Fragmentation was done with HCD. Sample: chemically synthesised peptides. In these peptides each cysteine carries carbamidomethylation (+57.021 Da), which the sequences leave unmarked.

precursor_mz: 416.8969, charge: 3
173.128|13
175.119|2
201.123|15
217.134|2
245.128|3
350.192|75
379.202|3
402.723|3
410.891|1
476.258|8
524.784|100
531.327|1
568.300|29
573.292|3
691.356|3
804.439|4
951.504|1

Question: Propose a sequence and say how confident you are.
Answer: ISPFLCLKDR, probability 99%

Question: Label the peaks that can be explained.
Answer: a2 = 173.13, y1 = 175.12, b2 = 201.12, int(PF-CO) = 217.13, int(PF) = 245.13, y8 3+ = 350.19, y9 3+ = 379.20, y6 2+ = 402.72, precursor-H2O 3+ = 410.89, y7 2+ = 476.26, y8 2+ = 524.78, y4 = 531.33, y9 2+ = 568.30, y5 = 691.36, y6 = 804.44, y7 = 951.50